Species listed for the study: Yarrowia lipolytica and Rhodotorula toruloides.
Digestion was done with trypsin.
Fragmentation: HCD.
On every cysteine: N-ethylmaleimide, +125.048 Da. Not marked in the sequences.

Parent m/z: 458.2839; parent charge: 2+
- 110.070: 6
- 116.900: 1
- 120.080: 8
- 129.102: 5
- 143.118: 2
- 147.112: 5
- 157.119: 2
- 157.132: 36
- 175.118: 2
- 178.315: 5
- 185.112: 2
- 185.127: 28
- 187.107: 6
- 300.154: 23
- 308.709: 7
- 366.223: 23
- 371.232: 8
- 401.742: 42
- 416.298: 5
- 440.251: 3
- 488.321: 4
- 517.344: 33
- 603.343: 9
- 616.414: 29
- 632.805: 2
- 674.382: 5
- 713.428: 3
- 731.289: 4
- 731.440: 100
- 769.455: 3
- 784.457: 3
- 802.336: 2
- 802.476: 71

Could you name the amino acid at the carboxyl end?
Lysine (K)

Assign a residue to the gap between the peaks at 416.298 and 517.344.
A residue mass of 101.048, that of threonine (T), matches the observed gap of 101.046.

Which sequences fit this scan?
  IADVTLRK 99%

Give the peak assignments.
129.102: y1-H2O; 147.112: y1; 157.132: a2; 185.127: b2; 300.154: b3; 308.709: y5^2; 366.223: y6^2; 401.742: y7^2; 416.298: y3; 517.344: y4; 616.414: y5; 713.428: y6-H2O; 731.440: y6; 769.455: b7; 802.476: y7

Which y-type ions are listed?
y1, y3, y4, y5, y6 and y7.

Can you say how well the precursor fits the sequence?
The calculated m/z is 458.2847, so the error is -1.8 ppm.

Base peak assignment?
At m/z 731.440 the ion is y6, which denotes the last 6 residues (DVTLRK), charge 1+.